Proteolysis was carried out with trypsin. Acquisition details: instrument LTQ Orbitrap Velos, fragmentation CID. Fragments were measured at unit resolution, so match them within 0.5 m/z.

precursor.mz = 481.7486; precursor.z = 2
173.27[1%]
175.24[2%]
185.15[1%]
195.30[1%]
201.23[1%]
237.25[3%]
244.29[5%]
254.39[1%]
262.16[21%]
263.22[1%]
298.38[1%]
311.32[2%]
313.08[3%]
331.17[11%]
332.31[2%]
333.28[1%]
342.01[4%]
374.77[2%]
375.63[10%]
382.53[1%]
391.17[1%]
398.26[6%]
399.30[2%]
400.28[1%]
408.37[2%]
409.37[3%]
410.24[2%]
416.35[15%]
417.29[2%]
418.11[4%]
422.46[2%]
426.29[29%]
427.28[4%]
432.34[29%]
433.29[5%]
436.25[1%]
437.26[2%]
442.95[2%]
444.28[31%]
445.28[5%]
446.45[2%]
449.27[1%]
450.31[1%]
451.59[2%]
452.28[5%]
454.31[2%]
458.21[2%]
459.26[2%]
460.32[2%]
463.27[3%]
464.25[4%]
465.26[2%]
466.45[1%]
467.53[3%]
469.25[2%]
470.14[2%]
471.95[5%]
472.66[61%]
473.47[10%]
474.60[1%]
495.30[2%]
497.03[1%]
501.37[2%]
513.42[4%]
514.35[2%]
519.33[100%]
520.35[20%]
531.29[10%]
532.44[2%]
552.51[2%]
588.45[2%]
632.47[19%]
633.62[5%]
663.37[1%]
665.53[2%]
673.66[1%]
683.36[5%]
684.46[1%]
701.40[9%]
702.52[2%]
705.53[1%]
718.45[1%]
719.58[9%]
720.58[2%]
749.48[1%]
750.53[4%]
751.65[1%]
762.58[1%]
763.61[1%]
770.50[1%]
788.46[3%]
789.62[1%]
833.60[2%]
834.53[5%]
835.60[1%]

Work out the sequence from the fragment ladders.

The neutral mass calculated from the precursor m/z 481.7486 and charge 2+ is 961.483 Da.

y ions in order from the C-terminus, measured from water plus a proton (19.018):
y1 175.24: +156.22 = R
y2 262.16: +86.92 = S
y4 432.34: +170.18 = a gap consistent with A + V, or G + L/I
y5 519.33: +86.99 = S
y6 632.47: +113.14 = L/I
y7 719.58: +87.11 = S
y8 834.53: +114.95 = D
From: last y ion; to: whole peptide (MH+); difference: 127.96 = a gap consistent with K/Q, or A + G

b series, N-terminal residue first, counted from a proton (1.007):
b(n) 331.17: +330.16 = a gap (residues unknown)
b(n) 444.28: +113.11 = L/I
b(n) 531.29: +87.01 = S
b(n) 588.45: +57.16 = G
b(n) 701.40: +112.95 = L/I
b(n) 788.46: +87.06 = S
The gap from the last b ion to the whole peptide (MH+, less water) is 156.02, which corresponds to R

These steps get as far as (127.96 Da)DSLSGLSR, leaving the gaps open. L = Leu or Ile.

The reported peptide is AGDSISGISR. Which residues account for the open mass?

AG accounts for the 127.96 gap (calc. 128.059).
Calculated mass 961.483 Da; observed 961.483 Da.

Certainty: confident
Explained peaks: 519.33 is y5; 472.66 is precursor-H2O^2; 444.28 is b5; 432.34 is y4; 426.29 is b5-H2O; 262.16 is y2; 520.35 is y5 13C; 632.47 is y6; 416.35 is a5; 331.17 is b4; 531.29 is b6; 701.40 is b8; 719.58 is y7; 834.53 is y8; 683.36 is b8-H2O; 445.28 is b5 13C; 433.29 is y4 13C; 633.62 is y6 13C; 513.42 is b6-H2O; 427.28 is b5-H2O 13C; 788.46 is b9; 588.45 is b7; 175.24 is y1; 514.35 is b6-H2O 13C; 720.58 is y7 13C; 702.52 is b8 13C; 532.44 is b6 13C; 835.60 is y8 13C; 684.46 is b8-H2O 13C; 789.62 is b9 13C